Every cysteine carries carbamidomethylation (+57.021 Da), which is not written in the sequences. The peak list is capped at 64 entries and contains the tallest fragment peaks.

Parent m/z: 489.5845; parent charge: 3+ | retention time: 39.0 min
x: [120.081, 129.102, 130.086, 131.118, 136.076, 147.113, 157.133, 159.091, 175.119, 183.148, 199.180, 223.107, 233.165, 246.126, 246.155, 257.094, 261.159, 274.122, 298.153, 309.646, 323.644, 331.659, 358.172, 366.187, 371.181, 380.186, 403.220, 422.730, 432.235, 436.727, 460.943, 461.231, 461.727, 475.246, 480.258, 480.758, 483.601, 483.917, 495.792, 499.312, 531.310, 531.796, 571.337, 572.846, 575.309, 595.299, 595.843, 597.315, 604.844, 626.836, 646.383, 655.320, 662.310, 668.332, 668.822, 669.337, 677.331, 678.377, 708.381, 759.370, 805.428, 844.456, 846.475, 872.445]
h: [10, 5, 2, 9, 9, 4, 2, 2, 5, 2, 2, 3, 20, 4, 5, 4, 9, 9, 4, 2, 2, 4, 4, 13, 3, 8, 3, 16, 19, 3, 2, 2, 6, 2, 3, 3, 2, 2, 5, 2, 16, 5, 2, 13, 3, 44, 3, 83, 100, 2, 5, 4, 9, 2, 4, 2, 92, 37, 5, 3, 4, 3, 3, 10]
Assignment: LCMRTPIYWAR
Confidence: secure
Competing matches: none
Mods: only the fixed ones; Molecular formula: C66H103N19O15S2; Calculated mass: 1465.7322 Da; Share of listed intensity explained: 51%; Cleavages seen: 9 of 10; Precursor neutral mass: 1465.732 Da
Matched peaks:
immonium Y 136.08
immonium W 159.09
y1 175.12
a2 246.13
y2 246.16
b2 274.12
y4++ 298.15
b5++ 331.66
b6-H2O++ 371.18
b6++ 380.19
y6++ 403.22
y3 432.24
b7++ 436.73
y8++ 531.80
y4 595.30
y9++ 597.32
b5 662.31
y10-H2O++ 668.33
y10-NH3++ 668.82
y10++ 677.33
y5 708.38
b6 759.37
y6 805.43
a7 844.46
b7 872.45

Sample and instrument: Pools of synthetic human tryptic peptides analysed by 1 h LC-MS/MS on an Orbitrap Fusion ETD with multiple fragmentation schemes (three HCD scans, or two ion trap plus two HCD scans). The sample: run type: standard. Fragmentation technique: HCD. Source: synthetic peptides.